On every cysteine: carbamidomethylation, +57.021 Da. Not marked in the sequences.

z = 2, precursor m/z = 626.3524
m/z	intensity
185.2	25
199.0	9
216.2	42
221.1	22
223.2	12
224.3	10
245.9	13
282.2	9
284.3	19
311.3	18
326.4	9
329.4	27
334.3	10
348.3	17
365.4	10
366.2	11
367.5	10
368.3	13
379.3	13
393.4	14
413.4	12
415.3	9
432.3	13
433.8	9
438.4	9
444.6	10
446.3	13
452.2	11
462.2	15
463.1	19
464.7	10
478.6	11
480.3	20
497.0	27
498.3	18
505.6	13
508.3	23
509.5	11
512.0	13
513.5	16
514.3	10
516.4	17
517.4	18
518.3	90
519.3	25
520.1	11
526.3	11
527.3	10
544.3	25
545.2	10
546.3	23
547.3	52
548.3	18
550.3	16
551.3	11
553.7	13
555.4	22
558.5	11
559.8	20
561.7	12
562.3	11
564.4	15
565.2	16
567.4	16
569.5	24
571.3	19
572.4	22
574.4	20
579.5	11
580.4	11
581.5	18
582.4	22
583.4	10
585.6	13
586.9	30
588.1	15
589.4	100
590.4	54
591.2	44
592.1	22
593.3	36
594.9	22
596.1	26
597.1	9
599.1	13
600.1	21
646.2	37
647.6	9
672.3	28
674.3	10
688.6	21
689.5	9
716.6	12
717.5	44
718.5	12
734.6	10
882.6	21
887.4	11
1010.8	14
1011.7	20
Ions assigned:
185.2,y_1 +R(+10)
284.3,y_2 +V
518.3,y_4 +PH
589.4,y_5 +A
688.6,y_6 +V
882.6,y_8 +GH
1010.8,y_9 +Q
564.4,b_5
734.6,b_7 +VA
547.3,b_5-NH3
717.5,b_7-NH3
519.3,y_4 13C
548.3,b_5-NH3 13C
689.5,y_6 13C
718.5,b_7-NH3 13C
Best candidate: QLQGHVAPHVR(+10)
P(correct): 99%
Formula: C48[13C]6H88N16[15N]4O14
Calculated mass: 1250.6872 Da
Mass error: +2.5 ppm
Intensity explained: 25%
Bond coverage: 7 of 10
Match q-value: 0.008
Source protein: Glycerol-3-phosphate dehydrogenase [NAD(+)] 2, mitochondrial (GPD2, P41911)
Location: 185-195
Organism: Saccharomyces cerevisiae
Neutral mass: 1250.690 Da
Order not fixed by the main ion series: Q1-L2, G4-H5, P8-H9

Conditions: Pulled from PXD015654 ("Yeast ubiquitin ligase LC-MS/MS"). The sample was prepared from Saccharomyces cerevisiae. Sample conditions: material: cells; medium: synthetic complete medium (SILAC light/heavy); time: early logarithmic phase. Digestion protease: trypsin. Acquisition details: instrument LTQ Orbitrap Velos, fragmentation CID. Fragment tolerance: 0.5 m/z.